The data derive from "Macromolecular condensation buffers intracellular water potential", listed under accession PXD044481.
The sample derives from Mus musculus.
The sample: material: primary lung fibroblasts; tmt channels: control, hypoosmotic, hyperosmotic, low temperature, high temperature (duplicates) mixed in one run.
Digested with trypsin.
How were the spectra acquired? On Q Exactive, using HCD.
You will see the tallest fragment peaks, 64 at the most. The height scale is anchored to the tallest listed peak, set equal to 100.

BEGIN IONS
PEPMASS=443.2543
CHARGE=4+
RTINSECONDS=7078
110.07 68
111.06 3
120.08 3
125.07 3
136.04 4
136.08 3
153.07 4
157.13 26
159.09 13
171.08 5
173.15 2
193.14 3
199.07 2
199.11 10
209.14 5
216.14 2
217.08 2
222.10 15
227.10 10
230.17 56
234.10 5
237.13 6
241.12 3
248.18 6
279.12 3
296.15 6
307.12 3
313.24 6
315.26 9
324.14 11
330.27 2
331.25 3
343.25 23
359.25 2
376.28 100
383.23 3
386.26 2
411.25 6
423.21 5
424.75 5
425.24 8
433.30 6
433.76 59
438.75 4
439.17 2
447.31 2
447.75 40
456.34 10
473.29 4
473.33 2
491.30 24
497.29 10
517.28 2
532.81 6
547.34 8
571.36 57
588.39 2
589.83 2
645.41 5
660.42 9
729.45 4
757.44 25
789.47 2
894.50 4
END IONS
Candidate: [TMT6plex]-ILDWHVANTDK[TMT6plex]
How sure: confident, 99%
Alternatives: nothing close
PTMs: a TMT 6/10/11-plex tag on the N-terminus and a TMT 6/10/11-plex tag on K11
Chemical formula: C75[13C]8H130N18[15N]2O22
Monoisotopic mass: 1768.9878 Da
Precursor mass error: +0.2 ppm
Share of listed intensity explained: 67%
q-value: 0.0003
From protein: Transaldolase (Taldo1, Q93092)
Protein positions: 193-203
Protein's organism: Mus musculus
Assignments: 110.07 is H immonium; 159.09 is W immonium; 199.07 is internal TD-H2O; 209.14 is internal HV-CO; 217.08 is internal TD; 230.17 is cleaved tag; 237.13 is internal HV; 296.15 is internal WH-CO; 315.26 is a1; 324.14 is internal WH; 343.25 is b1; 359.25 is y1-NH3; 376.28 is y1; 423.21 is internal WHV; 438.75 is y6++; 439.17 is internal DWH; 447.75 is b5++; 456.34 is b2; 473.29 is y2-H2O; 491.30 is y2; 497.29 is b6++; 532.81 is b7++; 571.36 is b3; 589.83 is b8++; 729.45 is a4; 757.44 is b4; 894.50 is b5